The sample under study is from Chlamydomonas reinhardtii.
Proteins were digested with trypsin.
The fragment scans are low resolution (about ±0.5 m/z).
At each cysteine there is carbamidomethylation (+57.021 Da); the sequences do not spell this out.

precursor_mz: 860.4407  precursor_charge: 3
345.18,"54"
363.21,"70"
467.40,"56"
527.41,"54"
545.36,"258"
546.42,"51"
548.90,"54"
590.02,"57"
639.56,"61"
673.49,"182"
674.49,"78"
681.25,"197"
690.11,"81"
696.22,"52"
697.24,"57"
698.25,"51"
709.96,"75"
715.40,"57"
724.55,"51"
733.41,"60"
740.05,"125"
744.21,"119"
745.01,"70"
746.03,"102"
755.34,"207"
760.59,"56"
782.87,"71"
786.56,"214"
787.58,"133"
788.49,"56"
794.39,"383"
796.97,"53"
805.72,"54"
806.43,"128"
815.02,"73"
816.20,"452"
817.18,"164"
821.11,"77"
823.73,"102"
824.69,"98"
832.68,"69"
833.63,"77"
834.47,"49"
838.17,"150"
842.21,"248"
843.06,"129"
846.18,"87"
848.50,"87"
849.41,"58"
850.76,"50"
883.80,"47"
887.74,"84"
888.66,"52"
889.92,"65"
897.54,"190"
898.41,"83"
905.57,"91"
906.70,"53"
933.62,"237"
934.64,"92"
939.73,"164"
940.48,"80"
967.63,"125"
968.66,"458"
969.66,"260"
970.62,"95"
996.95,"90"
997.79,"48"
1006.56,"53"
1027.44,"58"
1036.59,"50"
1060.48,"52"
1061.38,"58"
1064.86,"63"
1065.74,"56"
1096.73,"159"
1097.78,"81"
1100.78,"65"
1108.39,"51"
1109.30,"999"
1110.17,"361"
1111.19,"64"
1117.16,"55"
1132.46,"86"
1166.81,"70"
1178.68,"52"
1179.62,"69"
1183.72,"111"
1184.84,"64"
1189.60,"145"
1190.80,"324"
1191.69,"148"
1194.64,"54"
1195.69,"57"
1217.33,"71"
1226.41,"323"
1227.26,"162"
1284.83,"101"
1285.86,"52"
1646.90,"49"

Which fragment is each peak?
345.18  b3-H2O
363.21  b3
467.40  y8++
527.41  y5-H2O
545.36  y5
546.42  y5 iso1
548.90  y9++
673.49  y6
674.49  y6 iso1
690.11  b12-H2O++
740.05  y19+++
744.21  y13++
786.56  y7
794.39  y20+++
806.43  b6
823.73  b14++
838.17  y15++
887.74  y16++
897.54  b15++
905.57  b7
906.70  b7 iso1
933.62  y8
934.64  y8 iso1
967.63  y17++
1006.56  b8
1096.73  y9
1097.78  y9 iso1
1109.30  y19++
1117.16  b19++
1183.72  y10
1184.84  y10 iso1
1190.80  y20++
1194.64  b10
1226.41  y21++
1284.83  y11
1285.86  y11 iso1
1646.90  b14

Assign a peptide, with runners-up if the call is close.
KAYPWCVTSTTTSYFLKPTVTK
Probability: 99%

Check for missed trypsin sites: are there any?
1, C-terminal to K1.

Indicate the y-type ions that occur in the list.
y5, y6, y7, y8, y9, y10, y11, y13, y15, y16, y17, y19, y20 and y21.

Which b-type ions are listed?
b3, b6, b7, b8, b10, b14, b15 and b19.

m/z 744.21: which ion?
The peak at m/z 744.21 is y13++: the last 13 residues (TTTSYFLKPTVTK), charge 2+.